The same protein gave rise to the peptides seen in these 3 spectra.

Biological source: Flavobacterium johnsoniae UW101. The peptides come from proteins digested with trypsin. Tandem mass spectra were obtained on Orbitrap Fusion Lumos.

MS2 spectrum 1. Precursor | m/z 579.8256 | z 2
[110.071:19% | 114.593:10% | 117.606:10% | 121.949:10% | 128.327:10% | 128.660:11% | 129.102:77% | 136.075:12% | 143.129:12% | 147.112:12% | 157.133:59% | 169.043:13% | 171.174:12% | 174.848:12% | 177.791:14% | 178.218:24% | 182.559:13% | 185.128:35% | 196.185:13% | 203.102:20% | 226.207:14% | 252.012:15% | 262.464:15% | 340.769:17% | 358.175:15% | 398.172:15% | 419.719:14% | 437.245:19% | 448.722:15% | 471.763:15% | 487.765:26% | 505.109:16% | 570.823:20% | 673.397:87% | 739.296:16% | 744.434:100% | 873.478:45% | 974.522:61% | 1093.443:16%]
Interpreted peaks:
  147.112 y1
  673.397 y6
  744.434 y7
  873.478 y8
  437.245 y8++
  974.522 y9
  487.765 y9++
  185.128 b2
  129.102 y1-H2O
  157.133 a2
  570.823 prec-H2O++
Peptide: ALTEAGAERLK
Certainty: 99%

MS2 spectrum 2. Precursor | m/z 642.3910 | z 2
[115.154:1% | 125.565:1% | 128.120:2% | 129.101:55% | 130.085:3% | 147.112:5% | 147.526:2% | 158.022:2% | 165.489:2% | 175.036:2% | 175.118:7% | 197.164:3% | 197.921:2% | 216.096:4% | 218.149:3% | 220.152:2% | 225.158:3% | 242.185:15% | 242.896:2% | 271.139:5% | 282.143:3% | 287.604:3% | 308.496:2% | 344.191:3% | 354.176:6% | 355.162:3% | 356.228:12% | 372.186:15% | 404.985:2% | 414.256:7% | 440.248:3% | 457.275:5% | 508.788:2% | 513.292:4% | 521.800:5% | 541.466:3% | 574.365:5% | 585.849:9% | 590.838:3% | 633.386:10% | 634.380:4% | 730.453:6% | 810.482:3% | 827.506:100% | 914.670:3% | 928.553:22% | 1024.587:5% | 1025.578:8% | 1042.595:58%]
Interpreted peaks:
  175.118 y1
  574.365 y5
  730.453 y7
  827.506 y8
  414.256 y8++
  928.553 y9
  1042.595 y10
  521.800 y10++
  585.849 y11++
  242.185 b2
  356.228 b3
  457.275 b4
  810.482 y8-NH3
  1024.587 y10-H2O
  1025.578 y10-NH3
  513.292 y10-NH3++
  225.158 b2-NH3
  440.248 b4-NH3
  633.386 prec-H2O++
  216.096 internal NT
  344.191 internal KNT
Peptide: LKNTPGVTAVKR
Certainty: 99%

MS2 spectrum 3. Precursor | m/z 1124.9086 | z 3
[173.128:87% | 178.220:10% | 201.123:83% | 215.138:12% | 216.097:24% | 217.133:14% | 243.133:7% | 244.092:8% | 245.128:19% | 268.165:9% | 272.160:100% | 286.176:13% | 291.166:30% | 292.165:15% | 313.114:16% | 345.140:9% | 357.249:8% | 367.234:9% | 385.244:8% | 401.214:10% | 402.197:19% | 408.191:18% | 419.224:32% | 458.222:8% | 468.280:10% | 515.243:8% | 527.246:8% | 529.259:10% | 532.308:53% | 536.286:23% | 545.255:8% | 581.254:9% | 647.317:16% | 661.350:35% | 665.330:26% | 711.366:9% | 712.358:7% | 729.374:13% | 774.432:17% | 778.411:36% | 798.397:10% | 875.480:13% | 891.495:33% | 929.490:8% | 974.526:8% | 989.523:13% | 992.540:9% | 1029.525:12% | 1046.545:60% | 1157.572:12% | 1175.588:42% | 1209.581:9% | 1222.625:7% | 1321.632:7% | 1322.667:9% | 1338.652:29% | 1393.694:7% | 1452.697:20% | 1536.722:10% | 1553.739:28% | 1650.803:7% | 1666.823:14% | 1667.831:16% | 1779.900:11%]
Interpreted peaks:
  291.166 y3
  419.224 y4
  532.308 y5
  661.350 y6
  774.432 y7
  875.480 y8
  989.523 y9
  1046.545 y10
  1175.588 y11
  1338.652 y12
  1452.697 y13
  1553.739 y14
  1666.823 y15
  1779.900 y16
  1222.625 y21++
  1322.667 y23++
  201.123 b2
  272.160 b3
  385.244 b4
  729.374 b7
  929.490 b9
  401.214 y4-H2O
  402.197 y4-NH3
  1029.525 y10-NH3
  1157.572 y11-H2O
  1321.632 y12-NH3
  1536.722 y14-NH3
  367.234 b4-H2O
  468.280 b5-H2O
  711.366 b7-H2O
  798.397 b8-H2O
  173.128 a2
  357.249 a4
  215.138 internal LT
  216.097 internal TN
  217.133 internal PF-CO
  243.133 internal EI
  244.092 internal NE
  245.128 internal PF
  268.165 internal ALT-H2O
  286.176 internal ALT
  292.165 internal YK
  345.140 internal TNE
  408.191 internal PFY
  458.222 internal LTNE
  536.286 internal PFYK
  665.330 internal PFYKE
  778.411 internal PFYKEI
  1667.831 y15 isotope
Peptide: TVALTNESLPFYKEIITNYEGNTLELQGSK
Certainty: 99%

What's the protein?
Signal peptidase I (Fjoh_0206, A5FNI1).

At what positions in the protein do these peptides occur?
ALTEAGAERLK (328-338), LKNTPGVTAVKR (337-348), TVALTNESLPFYKEIITNYEGNTLELQGSK (381-410).

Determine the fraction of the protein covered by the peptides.
Residues covered: 51; residues in the protein: 517; coverage: 10%.